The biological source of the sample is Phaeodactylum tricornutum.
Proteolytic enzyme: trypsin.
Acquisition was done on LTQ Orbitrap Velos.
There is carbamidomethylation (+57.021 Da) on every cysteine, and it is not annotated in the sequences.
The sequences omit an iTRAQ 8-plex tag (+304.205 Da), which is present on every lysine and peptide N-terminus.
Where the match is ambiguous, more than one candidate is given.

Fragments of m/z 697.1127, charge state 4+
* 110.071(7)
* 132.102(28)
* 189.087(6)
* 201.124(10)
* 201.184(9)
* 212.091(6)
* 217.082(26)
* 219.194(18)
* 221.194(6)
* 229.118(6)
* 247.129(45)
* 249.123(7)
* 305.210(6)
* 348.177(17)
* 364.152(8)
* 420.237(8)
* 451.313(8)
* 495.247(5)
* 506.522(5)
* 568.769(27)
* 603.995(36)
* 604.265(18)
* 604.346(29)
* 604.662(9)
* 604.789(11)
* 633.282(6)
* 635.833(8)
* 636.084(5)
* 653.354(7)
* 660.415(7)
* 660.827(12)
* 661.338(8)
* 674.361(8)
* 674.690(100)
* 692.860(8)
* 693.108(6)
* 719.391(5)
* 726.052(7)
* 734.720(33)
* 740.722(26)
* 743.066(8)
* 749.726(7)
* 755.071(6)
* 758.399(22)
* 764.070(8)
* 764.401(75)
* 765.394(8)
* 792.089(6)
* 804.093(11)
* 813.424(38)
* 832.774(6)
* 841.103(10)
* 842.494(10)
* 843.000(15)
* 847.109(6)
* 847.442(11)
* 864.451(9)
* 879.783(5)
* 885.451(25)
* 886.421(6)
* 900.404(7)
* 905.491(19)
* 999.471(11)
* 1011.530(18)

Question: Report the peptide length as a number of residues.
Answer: A total of 20 residues.

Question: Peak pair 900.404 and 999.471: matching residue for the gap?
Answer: The interval measures 99.067 and matches valine (V), residue mass 99.068.

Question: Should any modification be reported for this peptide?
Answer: Yes. The peptide carries the following: oxidation on M2.

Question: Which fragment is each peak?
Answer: y1 +L = 132.102, y2 +D = 247.129, y3 +T = 348.177, y4 +F = 495.247, b1 +D = 420.237, b5 = 900.404, b6 +V = 999.471, b7(2+) +H = 568.769, b9(2+) +AI = 660.827, b11(2+) +GK = 905.491, b11(3+) = 603.995, b13(2+) +PD = 1011.530, b13(3+) = 674.690, b15(3+) +PT = 740.722, b16(3+) +A = 764.401, b17(3+) +F = 813.424, b18(3+) +T = 847.109, b19(3+) +D = 885.451, y2-H2O = 229.118, precursor-NH3(4+) = 692.860, TD-CO internal = 189.087, TD internal = 217.082, FT internal = 249.123, FTD internal = 364.152, PTAFTD internal = 633.282, imm(H) = 110.071, whole tag = 305.210, precursor-NH3(4+) M+1 = 693.108, b18(3+) M+1 = 847.442

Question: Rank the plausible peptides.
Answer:
1. DM(+15.99)GFEVHAIGKPDPTAFTDL, probability 0.99

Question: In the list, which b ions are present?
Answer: b1, b5, b6, b7, b9, b11, b13, b15, b16, b17, b18 and b19.

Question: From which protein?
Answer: UDP-glucose 6-dehydrogenase (PTTT1_LOCUS43523, A0A8J9SGH1), residues 425 to 444.

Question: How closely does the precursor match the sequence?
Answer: The error is -1.3 ppm relative to the theoretical m/z of 697.1136.

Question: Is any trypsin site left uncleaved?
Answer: The peptide contains none.